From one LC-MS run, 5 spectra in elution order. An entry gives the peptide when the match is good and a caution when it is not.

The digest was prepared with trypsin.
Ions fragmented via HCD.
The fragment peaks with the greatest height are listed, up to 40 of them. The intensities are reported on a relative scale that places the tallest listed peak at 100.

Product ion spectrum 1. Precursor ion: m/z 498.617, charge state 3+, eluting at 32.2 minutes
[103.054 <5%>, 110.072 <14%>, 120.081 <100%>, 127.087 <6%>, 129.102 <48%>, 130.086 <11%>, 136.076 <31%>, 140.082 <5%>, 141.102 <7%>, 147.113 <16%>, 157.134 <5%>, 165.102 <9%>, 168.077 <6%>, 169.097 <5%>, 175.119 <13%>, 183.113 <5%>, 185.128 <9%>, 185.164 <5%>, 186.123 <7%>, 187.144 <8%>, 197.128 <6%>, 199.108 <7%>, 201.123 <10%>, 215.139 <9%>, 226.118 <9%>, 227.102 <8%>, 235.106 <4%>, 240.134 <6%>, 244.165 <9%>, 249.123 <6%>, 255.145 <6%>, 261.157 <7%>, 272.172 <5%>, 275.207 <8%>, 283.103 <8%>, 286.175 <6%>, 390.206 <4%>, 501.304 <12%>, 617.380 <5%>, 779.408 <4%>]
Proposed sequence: FGK[+57.0215]LFEITPEKK (unlikely, 20%); FGKLFE[+57.0215]ITPEKK (unlikely, 10%); [+57.0215]-FGKLFEITPEKK (unlikely, 5%)
The peaks do not settle the modification site.
What each peak is for the leading candidate: 120.081 is imm(F); 129.102 is y(1)-H2O; 130.086 is y(1)-NH3; 147.113 is y(1); 275.207 is y(2); 501.304 is y(4); 779.408 is b(6)

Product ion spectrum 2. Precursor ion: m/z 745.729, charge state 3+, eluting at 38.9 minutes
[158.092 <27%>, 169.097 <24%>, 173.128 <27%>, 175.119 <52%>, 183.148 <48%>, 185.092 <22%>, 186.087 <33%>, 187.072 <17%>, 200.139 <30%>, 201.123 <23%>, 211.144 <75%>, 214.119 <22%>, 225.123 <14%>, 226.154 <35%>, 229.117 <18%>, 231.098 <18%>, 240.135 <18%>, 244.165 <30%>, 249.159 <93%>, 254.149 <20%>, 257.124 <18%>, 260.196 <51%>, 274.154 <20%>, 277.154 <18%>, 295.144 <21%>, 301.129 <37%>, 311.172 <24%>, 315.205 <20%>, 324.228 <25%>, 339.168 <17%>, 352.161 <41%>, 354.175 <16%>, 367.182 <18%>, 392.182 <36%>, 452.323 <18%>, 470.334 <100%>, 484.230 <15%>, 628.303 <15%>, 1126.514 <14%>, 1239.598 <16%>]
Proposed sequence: YIDVHYNETTVTEAKPLLK selected as M+1 (likely, 70%)
What each peak is: 249.159 is a(2); 260.196 is y(2); 277.154 is b(2); 324.228 is int(PLL); 352.161 is int(DVH); 392.182 is b(3); 452.323 is y(4)-H2O; 470.334 is y(4); 628.303 is b(5)

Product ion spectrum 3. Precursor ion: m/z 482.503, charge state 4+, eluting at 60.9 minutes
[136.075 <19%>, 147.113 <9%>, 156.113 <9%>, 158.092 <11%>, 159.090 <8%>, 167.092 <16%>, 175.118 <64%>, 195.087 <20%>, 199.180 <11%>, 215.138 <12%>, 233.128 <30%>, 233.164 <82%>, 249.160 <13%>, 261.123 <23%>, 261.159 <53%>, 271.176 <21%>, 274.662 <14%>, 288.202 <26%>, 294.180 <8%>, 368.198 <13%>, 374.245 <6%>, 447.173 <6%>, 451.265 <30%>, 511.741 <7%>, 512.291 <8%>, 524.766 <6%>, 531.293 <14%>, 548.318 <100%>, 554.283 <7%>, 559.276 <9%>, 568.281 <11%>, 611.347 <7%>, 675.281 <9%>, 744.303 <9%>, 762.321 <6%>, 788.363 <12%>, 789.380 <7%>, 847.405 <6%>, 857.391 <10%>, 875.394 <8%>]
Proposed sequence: LFLLDHH[+57.0215]DSIMPYLR (unlikely, 30%); LFLLDH[+57.0215]HDSIMPYLR (unlikely, 30%); LFLLDHHD[+57.0215]SIMPYLR (unlikely, 5%); LFLLD[+57.0215]HHDSIMPYLR (unlikely, 5%)
The peaks do not settle the modification site.
What each peak is for the leading candidate: 136.075 is imm(Y); 158.092 is y(1)-NH3; 175.118 is y(1); 233.128 is int(PY-CO); 233.164 is a(2); 261.123 is int(PY); 261.159 is b(2); 271.176 is y(2)-NH3; 274.662 is y(4)++; 288.202 is y(2); 374.245 is b(3); 447.173 is int(DHH[+57.0215]); 451.265 is y(3); 524.766 is b(8)++; 531.293 is y(4)-NH3; 548.318 is y(4); 559.276 is b(9)-H2O++; 568.281 is b(9)++

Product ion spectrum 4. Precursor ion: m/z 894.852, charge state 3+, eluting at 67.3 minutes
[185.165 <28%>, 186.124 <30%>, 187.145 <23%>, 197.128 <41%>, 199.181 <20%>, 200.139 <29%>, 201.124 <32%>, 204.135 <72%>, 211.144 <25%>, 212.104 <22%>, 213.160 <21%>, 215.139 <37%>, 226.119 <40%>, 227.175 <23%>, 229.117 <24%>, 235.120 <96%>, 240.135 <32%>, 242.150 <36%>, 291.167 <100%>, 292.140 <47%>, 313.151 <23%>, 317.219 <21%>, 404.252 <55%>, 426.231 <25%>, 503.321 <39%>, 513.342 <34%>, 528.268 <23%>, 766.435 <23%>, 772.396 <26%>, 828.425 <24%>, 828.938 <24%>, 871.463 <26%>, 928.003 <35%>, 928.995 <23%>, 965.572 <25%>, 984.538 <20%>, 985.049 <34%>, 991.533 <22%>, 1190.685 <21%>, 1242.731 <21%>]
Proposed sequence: AKPH[+57.0215]TIFLPQHIDADLILVVLSGK (unlikely, 20%); AK[+57.0215]PHTIFLPQHIDADLILVVLSGK (unlikely, 15%)
The peaks do not settle the modification site.
What each peak is for the leading candidate: 186.124 is y(2)-H2O; 200.139 is b(2); 204.135 is y(2); 291.167 is y(3); 404.252 is y(4); 503.321 is y(5); 871.463 is b(15)++; 928.003 is b(16)++; 965.572 is b(8); 984.538 is b(17)++; 985.049 is b(17)++ 13C; 1190.685 is b(10); 1242.731 is y(12)

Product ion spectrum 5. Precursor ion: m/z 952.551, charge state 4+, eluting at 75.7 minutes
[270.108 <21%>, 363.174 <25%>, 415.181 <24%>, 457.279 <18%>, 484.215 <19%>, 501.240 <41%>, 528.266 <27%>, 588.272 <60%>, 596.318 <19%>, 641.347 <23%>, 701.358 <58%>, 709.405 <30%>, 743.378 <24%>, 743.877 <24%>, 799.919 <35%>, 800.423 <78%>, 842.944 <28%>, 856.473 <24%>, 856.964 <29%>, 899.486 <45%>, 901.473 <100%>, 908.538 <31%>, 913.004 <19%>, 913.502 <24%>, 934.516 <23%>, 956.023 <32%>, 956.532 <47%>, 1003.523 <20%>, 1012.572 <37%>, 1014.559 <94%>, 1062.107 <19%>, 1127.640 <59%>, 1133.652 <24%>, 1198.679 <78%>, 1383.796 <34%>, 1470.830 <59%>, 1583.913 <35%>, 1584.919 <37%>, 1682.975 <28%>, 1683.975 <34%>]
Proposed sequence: AKPHTIFLPQHIDADLILVVLSGKAILTVLSPNDR selected as M+2 (confident, 99%)
What each peak is: 363.174 is int(PQH); 415.181 is int(IDAD); 484.215 is y(4)-NH3; 501.240 is y(4); 588.272 is y(5); 596.318 is int(PHTIF); 701.358 is y(6); 709.405 is int(PHTIFL); 800.423 is y(7); 842.944 is b(15)++; 899.486 is b(16)++; 901.473 is y(8); 908.538 is b(8); 956.023 is b(17)++; 956.532 is b(17)++ 13C; 1012.572 is b(18)++; 1014.559 is y(9); 1062.107 is b(19)++; 1127.640 is y(10); 1133.652 is b(10); 1198.679 is y(11); 1383.796 is b(12); 1470.830 is y(14); 1583.913 is y(15); 1584.919 is y(15) 13C; 1682.975 is y(16); 1683.975 is y(16) 13C